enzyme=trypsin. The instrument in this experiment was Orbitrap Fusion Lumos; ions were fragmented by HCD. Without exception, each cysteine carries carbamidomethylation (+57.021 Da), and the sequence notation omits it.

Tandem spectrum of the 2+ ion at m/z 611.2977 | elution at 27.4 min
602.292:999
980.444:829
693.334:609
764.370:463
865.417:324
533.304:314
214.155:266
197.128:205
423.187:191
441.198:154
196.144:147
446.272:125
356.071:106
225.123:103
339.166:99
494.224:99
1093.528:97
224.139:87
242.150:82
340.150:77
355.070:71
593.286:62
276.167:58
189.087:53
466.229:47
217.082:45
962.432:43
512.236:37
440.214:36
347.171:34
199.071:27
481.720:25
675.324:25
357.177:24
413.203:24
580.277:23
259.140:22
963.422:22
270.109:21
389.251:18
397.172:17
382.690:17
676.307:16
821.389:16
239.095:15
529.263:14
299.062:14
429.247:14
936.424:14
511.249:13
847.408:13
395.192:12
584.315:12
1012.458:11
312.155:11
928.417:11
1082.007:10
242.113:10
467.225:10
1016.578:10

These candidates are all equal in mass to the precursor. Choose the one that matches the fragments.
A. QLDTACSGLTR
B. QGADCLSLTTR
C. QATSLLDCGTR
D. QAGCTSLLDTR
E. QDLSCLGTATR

The answer is QLDTACSGLTR, option A.

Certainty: high
Labelled peaks:
276.167 → y2
389.251 → y3
446.272 → y4
533.304 → y5
693.334 → y6
347.171 → y6^2
764.370 → y7
382.690 → y7^2
865.417 → y8
980.444 → y9
1093.528 → y10
242.150 → b2
357.177 → b3
529.263 → b5
259.140 → y2-NH3
429.247 → y4-NH3
675.324 → y6-H2O
676.307 → y6-NH3
847.408 → y8-H2O
962.432 → y9-H2O
963.422 → y9-NH3
481.720 → y9-H2O^2
224.139 → b2-H2O
225.123 → b2-NH3
339.166 → b3-H2O
340.150 → b3-NH3
440.214 → b4-H2O
441.198 → b4-NH3
511.249 → b5-H2O
512.236 → b5-NH3
928.417 → b9-H2O
214.155 → a2
602.292 → p-H2O^2
189.087 → internal DT-CO
199.071 → internal DT-H2O
217.082 → internal DT